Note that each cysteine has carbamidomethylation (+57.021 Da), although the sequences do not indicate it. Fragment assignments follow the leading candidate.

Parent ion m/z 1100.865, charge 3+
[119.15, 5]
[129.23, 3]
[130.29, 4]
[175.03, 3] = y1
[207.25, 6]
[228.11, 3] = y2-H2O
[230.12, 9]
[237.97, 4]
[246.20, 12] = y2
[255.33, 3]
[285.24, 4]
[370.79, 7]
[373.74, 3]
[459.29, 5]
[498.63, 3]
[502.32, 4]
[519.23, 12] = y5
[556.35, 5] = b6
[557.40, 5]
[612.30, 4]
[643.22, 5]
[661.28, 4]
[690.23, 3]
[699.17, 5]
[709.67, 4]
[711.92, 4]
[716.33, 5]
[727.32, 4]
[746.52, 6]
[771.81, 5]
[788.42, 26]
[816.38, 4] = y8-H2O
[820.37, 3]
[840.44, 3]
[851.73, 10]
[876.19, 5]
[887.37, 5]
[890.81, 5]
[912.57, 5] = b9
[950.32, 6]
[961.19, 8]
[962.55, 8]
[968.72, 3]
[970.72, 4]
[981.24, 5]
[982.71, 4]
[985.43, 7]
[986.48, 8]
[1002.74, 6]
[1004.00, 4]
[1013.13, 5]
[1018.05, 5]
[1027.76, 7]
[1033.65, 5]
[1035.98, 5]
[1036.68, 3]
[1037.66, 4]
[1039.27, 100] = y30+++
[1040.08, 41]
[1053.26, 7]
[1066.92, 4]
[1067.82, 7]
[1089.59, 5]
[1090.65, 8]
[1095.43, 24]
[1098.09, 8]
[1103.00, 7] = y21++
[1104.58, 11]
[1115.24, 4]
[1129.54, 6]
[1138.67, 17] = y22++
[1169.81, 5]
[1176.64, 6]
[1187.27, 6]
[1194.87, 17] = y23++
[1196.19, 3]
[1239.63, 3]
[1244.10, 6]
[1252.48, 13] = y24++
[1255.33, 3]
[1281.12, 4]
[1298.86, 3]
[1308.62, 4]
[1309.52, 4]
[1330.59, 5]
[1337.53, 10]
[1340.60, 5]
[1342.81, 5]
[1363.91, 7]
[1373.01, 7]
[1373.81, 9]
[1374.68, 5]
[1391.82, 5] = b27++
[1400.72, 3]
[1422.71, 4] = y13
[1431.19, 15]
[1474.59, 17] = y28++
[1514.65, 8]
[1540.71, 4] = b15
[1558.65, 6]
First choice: GKPASDQLDLAAEMLALPGN[Deamidated]RDTTAEDGTDAR - 40%; or GKPASDQLDLAAEMLALPGNRDTTAEDGTDAR picked at isotope +1 - 35%; or another sequence or form - 25%
Either deamidation, or the instrument picked a heavier isotope.
Measured neutral mass: 3299.573 Da

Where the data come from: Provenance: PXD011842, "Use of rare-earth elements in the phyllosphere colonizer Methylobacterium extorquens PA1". Organism(s): Methylorubrum extorquens PA1. Recorded for this sample: strain: PA1; material: bacterial cells. Digestion was done with trypsin. Measured on Orbitrap Fusion (HCD). Fragment tolerance: 0.5 m/z.